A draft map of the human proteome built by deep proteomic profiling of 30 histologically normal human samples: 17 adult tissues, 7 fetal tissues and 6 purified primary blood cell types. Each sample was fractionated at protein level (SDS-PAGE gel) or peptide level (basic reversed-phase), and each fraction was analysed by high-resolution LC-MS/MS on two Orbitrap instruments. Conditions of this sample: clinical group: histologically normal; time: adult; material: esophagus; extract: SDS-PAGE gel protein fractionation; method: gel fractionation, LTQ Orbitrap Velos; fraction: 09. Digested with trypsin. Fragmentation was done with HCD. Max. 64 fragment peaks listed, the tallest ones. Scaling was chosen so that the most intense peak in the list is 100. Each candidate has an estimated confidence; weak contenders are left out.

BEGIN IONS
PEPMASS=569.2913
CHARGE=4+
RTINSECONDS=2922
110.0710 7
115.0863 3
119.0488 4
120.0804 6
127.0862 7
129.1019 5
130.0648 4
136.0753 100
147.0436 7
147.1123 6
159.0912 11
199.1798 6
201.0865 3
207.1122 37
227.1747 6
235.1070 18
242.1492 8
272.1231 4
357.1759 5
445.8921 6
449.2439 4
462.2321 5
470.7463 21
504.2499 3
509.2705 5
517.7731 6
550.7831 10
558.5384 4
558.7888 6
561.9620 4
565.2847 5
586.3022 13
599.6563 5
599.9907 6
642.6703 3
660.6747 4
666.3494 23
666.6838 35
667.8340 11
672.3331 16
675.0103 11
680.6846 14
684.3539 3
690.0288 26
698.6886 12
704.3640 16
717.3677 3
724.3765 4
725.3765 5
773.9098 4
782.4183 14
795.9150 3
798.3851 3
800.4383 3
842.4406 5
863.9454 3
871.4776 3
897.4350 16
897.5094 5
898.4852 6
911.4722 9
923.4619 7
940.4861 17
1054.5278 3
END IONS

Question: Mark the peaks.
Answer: Imm-H at 110.0710; Imm-F at 120.0804; y1-H2O at 129.1019; Imm-Y at 136.0753; y1 at 147.1123; Imm-W at 159.0912; int. AE at 201.0865; int. AAE at 272.1231; y7²⁺ at 449.2439; b8²⁺ at 470.7463; y4 at 509.2705; y17⁴⁺ at 517.7731; y13³⁺ at 561.9620; y14³⁺ at 599.6563; y14³⁺ M+1 at 599.9907; y15³⁺ at 642.6703; y16³⁺ at 666.3494; y16³⁺ M+1 at 666.6838; y10²⁺ at 667.8340; y5 at 672.3331; y17³⁺ at 690.0288; y11²⁺ at 717.3677; y12²⁺ at 773.9098; y6-H2O at 782.4183; y13²⁺ at 842.4406; b8 at 940.4861

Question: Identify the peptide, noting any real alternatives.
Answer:
1. (+43.01)-YAAELHLVHWNPKYNTFK - high